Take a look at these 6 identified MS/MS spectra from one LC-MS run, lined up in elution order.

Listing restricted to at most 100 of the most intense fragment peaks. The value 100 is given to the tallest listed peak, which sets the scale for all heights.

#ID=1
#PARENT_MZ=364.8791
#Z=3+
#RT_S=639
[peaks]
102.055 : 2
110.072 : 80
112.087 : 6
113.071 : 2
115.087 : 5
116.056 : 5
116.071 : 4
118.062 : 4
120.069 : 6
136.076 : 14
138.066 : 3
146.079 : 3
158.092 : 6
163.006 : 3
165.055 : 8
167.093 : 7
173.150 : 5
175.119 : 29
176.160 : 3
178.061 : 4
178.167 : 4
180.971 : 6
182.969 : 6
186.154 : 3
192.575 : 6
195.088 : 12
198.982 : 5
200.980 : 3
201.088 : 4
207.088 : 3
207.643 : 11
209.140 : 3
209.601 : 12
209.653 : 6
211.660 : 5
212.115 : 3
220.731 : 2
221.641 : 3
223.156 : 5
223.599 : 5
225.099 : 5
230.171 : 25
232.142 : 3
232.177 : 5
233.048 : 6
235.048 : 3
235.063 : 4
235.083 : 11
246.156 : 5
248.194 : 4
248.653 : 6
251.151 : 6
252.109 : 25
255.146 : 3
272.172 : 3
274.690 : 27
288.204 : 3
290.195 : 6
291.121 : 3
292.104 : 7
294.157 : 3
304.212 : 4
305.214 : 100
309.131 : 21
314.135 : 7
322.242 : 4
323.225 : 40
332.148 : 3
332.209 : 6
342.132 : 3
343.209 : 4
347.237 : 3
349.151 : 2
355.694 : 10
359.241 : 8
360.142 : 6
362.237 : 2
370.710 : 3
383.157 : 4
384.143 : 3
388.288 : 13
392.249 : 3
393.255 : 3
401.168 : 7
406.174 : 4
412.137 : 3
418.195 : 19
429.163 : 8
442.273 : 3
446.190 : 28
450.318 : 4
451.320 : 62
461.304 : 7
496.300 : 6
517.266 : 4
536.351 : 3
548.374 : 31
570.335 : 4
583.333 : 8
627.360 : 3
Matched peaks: 451.32: y(1); 548.37: y(2); 274.69: y(2)²⁺; 252.11: b(2); 309.13: b(3); 446.19: b(4); 223.60: b(4)²⁺; 235.08: b(2)-NH3; 291.12: b(3)-H2O; 292.10: b(3)-NH3; 429.16: b(4)-NH3; 418.20: a(4); 294.16: internal GHV; 332.15: internal HGH; 110.07: immonium H; 305.21: tag ion
What it could be:
1. NHGHVPK(+304.21) (0.95)
Modifications: a TMTpro tag on K7 | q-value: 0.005 | Order not shown by the fragments: N1-H2

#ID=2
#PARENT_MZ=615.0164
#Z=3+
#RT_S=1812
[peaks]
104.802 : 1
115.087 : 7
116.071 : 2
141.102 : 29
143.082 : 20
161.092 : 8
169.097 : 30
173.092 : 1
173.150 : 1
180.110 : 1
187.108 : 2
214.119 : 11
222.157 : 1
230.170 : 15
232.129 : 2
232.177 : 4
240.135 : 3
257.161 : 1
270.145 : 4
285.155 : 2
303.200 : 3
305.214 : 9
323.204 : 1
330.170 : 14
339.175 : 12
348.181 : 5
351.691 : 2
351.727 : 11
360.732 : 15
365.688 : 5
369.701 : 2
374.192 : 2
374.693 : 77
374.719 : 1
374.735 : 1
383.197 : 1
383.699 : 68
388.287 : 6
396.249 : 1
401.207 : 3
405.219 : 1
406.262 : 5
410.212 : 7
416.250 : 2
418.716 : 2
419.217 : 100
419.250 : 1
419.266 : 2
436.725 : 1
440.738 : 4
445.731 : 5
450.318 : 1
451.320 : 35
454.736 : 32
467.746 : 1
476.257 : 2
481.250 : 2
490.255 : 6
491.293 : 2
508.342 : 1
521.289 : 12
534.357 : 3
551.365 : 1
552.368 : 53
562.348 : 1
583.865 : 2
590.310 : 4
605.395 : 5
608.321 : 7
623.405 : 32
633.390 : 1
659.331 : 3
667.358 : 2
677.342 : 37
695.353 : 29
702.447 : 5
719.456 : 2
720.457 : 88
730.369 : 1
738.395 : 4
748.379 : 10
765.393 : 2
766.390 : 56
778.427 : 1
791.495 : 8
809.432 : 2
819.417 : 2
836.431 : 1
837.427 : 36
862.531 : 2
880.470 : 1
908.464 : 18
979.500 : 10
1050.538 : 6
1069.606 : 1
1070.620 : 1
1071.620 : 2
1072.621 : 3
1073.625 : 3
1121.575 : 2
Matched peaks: 451.32: y(1); 552.37: y(2); 623.41: y(3); 720.46: y(4); 360.73: y(4)²⁺; 791.50: y(5); 396.25: y(5)²⁺; 862.53: y(6); 406.26: b(1); 521.29: b(2); 608.32: b(3); 695.35: b(4); 766.39: b(5); 837.43: b(6); 908.46: b(7); 979.50: b(8); 1050.54: b(9); 1121.58: b(10); 534.36: y(2)-H2O; 605.40: y(3)-H2O; 303.20: y(3)-H2O²⁺; 702.45: y(4)-H2O; 351.73: y(4)-H2O²⁺; 590.31: b(3)-H2O; 677.34: b(4)-H2O; 748.38: b(5)-H2O; 819.42: b(6)-H2O; 667.36: a(4); 738.40: a(5); 809.43: a(6); 880.47: a(7); 115.09: internal AA-CO; 141.10: internal AP-CO; 143.08: internal AA; 169.10: internal AP; 173.09: internal AT; 214.12: internal AAA; 240.14: internal AAP; 270.15: internal PAT; 285.16: internal AAAA; 305.21: tag ion
What it could be:
1. (+304.21)-TDSSAAAAAAPATK(+304.21) as its M+2 isotope (0.99)
Modifications: a TMTpro tag on the N-terminus and a TMTpro tag on K14 | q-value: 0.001 | Organism: Arabidopsis thaliana | Order not shown by the fragments: none

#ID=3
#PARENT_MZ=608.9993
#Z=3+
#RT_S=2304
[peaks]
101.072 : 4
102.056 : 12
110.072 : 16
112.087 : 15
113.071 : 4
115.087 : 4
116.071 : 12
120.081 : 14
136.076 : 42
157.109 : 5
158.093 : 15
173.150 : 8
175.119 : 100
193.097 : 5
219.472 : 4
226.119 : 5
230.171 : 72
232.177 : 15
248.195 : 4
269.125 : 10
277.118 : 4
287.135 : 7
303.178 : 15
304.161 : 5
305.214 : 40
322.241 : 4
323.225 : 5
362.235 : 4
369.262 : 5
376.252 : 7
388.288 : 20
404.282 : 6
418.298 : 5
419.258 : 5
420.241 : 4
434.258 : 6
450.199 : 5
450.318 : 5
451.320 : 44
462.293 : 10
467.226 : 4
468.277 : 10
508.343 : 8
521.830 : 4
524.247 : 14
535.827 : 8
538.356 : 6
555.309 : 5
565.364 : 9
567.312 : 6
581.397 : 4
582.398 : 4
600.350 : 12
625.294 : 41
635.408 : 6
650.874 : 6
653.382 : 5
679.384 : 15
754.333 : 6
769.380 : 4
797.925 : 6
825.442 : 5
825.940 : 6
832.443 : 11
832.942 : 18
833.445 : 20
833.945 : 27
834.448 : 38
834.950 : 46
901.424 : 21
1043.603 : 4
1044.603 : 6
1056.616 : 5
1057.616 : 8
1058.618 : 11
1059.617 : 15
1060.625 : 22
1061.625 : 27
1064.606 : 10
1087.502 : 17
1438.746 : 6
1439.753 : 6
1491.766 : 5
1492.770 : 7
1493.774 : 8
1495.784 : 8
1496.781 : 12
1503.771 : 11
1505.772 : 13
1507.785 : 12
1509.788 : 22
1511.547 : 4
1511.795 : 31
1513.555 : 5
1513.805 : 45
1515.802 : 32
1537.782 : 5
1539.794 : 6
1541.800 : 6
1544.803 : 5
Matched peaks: 175.12: y(1); 304.16: y(2); 467.23: y(3); 524.25: y(4); 625.29: y(5); 754.33: y(6); 369.26: b(1)²⁺; 462.29: b(3)²⁺; 535.83: b(4)²⁺; 600.35: b(5)²⁺; 650.87: b(6)²⁺; 679.38: b(7)²⁺; 825.44: b(9)²⁺; 157.11: y(1)-H2O; 158.09: y(1)-NH3; 287.14: y(2)-NH3; 450.20: y(3)-NH3; 102.06: immonium E; 112.09: immonium R-NH3; 120.08: immonium F; 136.08: immonium Y; 305.21: tag ion; 825.94: b(9)²⁺ 13C
What it could be:
1. (+304.21)-K(+304.21)GEFETGYER as its M+1 isotope (0.99)
Modifications: a TMTpro tag on the N-terminus and a TMTpro tag on K1 | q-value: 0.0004 | Order not shown by the fragments: G2-E3

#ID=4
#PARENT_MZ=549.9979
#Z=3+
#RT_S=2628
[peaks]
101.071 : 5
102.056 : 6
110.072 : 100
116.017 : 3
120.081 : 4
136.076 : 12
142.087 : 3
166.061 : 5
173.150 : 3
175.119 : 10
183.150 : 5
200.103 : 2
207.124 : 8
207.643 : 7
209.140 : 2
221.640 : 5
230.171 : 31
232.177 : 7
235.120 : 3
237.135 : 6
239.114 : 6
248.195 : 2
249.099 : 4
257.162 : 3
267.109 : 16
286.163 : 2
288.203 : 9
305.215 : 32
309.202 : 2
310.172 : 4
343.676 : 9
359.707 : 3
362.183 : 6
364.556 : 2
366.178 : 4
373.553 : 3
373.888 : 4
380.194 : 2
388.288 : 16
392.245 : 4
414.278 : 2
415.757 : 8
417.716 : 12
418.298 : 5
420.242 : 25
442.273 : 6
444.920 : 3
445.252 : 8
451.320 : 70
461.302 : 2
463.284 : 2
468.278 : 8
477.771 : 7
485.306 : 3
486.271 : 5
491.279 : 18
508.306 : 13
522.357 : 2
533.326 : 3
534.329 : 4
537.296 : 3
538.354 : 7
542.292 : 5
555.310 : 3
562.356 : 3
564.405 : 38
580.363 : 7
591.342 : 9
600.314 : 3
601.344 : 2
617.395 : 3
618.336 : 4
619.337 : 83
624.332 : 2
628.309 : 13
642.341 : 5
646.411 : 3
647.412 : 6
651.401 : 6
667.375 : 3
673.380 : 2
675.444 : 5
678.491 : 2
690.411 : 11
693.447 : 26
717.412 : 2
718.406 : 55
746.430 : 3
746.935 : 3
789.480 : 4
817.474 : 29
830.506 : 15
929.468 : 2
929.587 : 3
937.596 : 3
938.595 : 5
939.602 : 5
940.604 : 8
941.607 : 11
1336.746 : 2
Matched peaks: 451.32: y(1); 564.41: y(2); 693.45: y(3); 830.51: y(4); 415.76: y(4)²⁺; 420.24: b(1); 491.28: b(2); 619.34: b(3); 718.41: b(4); 817.47: b(5); 477.77: b(6)²⁺; 542.29: b(7)²⁺; 392.25: a(1); 463.28: a(2); 591.34: a(3); 690.41: a(4); 789.48: a(5); 200.10: internal AQ; 209.14: internal VH-CO; 237.14: internal VH; 239.11: internal HE-CO; 249.10: internal HE-H2O; 267.11: internal HE; 362.18: internal HEL-H2O; 366.18: internal VHE; 380.19: internal HEL; 101.07: immonium Q; 102.06: immonium E; 110.07: immonium H; 305.22: tag ion
What it could be:
1. (+304.21)-DAQVVHELK(+304.21) as its M+1 isotope (0.99)
Modifications: a TMTpro tag on the N-terminus and a TMTpro tag on K9 | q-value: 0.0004 | Order not shown by the fragments: none

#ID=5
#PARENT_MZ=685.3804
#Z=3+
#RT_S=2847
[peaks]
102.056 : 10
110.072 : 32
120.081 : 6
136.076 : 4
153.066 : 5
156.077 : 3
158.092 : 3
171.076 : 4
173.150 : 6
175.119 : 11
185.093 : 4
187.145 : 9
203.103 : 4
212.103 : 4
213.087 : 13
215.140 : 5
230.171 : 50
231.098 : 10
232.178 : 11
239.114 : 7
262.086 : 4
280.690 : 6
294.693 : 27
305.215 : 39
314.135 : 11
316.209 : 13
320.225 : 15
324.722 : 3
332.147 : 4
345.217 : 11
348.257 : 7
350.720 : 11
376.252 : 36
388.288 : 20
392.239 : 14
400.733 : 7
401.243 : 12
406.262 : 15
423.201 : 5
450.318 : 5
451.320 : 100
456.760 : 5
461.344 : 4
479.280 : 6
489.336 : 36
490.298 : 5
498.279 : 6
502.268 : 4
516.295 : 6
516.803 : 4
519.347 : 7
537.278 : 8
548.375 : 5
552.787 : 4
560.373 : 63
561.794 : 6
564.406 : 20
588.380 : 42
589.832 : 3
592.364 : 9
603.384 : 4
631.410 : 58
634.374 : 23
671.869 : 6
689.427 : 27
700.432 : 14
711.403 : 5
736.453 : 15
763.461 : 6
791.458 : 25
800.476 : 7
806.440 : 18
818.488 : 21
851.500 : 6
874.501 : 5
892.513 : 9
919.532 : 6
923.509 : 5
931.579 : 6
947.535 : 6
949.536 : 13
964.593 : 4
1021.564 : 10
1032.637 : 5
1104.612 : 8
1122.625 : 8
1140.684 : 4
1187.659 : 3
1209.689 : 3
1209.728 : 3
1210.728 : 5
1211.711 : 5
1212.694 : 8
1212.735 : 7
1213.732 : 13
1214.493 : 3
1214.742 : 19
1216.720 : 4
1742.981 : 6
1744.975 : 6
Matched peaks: 451.32: y(1); 588.38: y(2); 294.69: y(2)²⁺; 689.43: y(3); 345.22: y(3)²⁺; 516.80: y(6)²⁺; 376.25: b(1); 489.34: b(2); 560.37: b(3); 631.41: b(4); 400.73: y(4)-H2O²⁺; 348.26: a(1); 461.34: a(2); 314.14: internal TET-H2O; 332.15: internal TET; 102.06: immonium E; 110.07: immonium H; 305.22: tag ion
What it could be:
1. (+304.21)-AIAAC(+57.02)TETIETHK(+304.21) as its M+1 isotope (0.99)
Modifications: a TMTpro tag on the N-terminus, carbamidomethylation on C5 and a TMTpro tag on K13 | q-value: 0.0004 | Order not shown by the fragments: C5-E7, T8-E10

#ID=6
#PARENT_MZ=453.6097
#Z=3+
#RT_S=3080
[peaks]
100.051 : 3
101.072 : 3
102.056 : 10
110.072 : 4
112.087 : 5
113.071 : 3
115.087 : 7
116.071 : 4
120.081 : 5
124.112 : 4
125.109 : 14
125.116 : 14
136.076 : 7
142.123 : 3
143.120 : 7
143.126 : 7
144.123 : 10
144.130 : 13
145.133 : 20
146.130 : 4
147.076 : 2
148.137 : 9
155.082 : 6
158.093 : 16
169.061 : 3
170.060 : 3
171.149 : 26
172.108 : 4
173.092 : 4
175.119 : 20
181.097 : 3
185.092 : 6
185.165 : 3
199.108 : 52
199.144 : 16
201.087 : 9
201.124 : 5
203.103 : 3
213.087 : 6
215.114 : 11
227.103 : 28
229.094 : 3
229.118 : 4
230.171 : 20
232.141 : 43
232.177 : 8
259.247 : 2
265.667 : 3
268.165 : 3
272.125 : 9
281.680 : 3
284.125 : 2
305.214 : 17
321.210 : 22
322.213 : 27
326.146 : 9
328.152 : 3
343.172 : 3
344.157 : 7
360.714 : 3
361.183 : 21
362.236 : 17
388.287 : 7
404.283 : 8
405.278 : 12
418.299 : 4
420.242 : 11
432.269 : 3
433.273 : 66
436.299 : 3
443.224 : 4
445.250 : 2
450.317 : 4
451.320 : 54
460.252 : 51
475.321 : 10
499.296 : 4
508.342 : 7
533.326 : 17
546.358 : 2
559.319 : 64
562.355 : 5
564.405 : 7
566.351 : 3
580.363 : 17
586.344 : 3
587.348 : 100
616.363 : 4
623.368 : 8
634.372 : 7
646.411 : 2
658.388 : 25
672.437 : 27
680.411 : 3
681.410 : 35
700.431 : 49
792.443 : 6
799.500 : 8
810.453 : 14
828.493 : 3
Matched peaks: 175.12: y(1); 232.14: y(2); 361.18: y(3); 181.10: y(3)²⁺; 460.25: y(4); 559.32: y(5); 658.39: y(6); 828.49: y(8); 362.24: b(1); 433.27: b(2); 587.35: b(4); 700.43: b(5); 799.50: b(6); 158.09: y(1)-NH3; 215.11: y(2)-NH3; 343.17: y(3)-H2O; 344.16: y(3)-NH3; 443.22: y(4)-NH3; 405.28: a(2); 672.44: a(5); 155.08: internal PG; 171.15: internal VV-CO; 199.14: internal VV; 201.12: internal VE-CO; 229.12: internal VE; 268.17: internal PGL; 102.06: immonium E; 112.09: immonium R-NH3; 305.21: tag ion
What it could be:
1. (+304.21)-GAPGLVVVEGR as its M+1 isotope (0.99)
Modifications: a TMTpro tag on the N-terminus | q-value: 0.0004 | Order not shown by the fragments: none

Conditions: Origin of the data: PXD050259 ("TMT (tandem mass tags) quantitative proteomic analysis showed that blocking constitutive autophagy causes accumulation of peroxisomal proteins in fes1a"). The analysed material came from Arabidopsis thaliana. The sample: material: seedlings; medium: MS solid medium. The digestion used trypsin. The fragmentation method was HCD, and the measurements were made on Q Exactive HF.